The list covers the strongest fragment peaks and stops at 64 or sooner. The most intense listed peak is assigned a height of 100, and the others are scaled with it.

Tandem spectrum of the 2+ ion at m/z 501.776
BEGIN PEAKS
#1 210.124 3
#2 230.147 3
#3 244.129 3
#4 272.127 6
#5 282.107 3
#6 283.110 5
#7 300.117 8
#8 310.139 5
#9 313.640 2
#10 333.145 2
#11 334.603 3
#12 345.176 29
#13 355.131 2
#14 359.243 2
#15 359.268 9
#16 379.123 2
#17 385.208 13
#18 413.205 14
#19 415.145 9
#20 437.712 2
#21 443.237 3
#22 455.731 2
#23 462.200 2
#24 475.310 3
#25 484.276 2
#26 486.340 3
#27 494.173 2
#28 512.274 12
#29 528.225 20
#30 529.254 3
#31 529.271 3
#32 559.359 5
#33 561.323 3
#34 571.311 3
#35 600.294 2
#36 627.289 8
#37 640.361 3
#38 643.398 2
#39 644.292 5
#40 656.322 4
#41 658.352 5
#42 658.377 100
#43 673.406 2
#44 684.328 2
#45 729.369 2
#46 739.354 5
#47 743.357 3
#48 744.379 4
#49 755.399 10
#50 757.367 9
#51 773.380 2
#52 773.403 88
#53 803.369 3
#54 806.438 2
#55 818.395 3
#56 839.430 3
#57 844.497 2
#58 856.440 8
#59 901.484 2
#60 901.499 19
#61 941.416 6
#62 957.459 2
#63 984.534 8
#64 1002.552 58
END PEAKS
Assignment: TKDPSDIVK, probability 0.99
Formula: C43H75N11O16
Calculated mass: 1001.5393 Da
Explained intensity: 61%
Bonds covered: 7 of 8
Source protein: TonB-dependent outer membrane channel HutA (hutA, A0A0H3CA06)
Residues: 175-183
Species: Caulobacter vibrioides
Cleavage: one end was not made by the enzyme
Identified fragments:
- 230.147: b2
- 244.129: internal-KD
- 282.107: internal-DPS-H2O
- 300.117: internal-DPS
- 313.640: b6-H2O^2
- 345.176: b3
- 359.268: y3
- 413.205: internal-PSDI
- 415.145: internal-DPSD
- 512.274: internal-PSDIV
- 561.323: y5
- 640.361: y6-H2O
- 644.292: b6
- 658.377: y6
- 739.354: b7-H2O
- 755.399: y7-H2O
- 757.367: b7
- 773.403: y7
- 856.440: b8
- 901.499: y8

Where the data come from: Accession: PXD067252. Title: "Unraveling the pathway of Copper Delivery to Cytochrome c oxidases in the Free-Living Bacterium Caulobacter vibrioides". The specimen is from Caulobacter vibrioides NA1000. Conditions of this sample: strain: NA1000; material: whole cells. Digestion was done with trypsin. MS used: timsTOF Pro.